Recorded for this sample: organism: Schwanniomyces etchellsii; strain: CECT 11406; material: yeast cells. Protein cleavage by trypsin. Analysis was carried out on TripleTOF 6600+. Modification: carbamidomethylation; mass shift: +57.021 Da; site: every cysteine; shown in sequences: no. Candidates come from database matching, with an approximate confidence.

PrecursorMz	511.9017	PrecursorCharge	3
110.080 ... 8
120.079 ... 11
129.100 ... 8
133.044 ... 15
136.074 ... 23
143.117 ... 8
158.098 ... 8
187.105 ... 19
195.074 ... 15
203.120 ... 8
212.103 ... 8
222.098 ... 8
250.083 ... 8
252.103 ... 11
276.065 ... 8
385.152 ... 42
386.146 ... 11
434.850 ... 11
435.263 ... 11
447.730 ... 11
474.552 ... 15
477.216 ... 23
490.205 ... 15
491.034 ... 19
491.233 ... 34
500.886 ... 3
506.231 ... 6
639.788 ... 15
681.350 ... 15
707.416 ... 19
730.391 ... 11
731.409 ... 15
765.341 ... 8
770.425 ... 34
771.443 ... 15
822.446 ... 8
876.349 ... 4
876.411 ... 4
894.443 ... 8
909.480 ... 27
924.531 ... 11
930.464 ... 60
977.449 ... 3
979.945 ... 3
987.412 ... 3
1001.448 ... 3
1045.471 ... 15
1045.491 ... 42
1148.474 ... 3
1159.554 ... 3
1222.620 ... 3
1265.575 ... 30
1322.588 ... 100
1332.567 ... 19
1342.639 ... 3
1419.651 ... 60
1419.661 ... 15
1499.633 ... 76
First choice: NPGGYDCPTHFIR
Conf.: very high
Modified residues: only the fixed ones
Monoisotopic mass: 1532.6830 Da
Error: +0.1 ppm
Share of listed intensity explained: 43%
Neutral mass: 1532.683 Da
Order taken from the database: G4-Y5, P8-H10, F11-R13
Peak identities: 435.263 y3, 770.425 y6, 930.464 y7, 1045.491 y8, 1265.575 y10, 1322.588 y11, 1419.651 y12, 212.103 b2, 195.074 b2-NH3, 252.103 b3-NH3, 506.231 p-NH3+++, 276.065 internal DC, 120.079 immonium F, 133.044 immonium C(cam), 136.074 immonium Y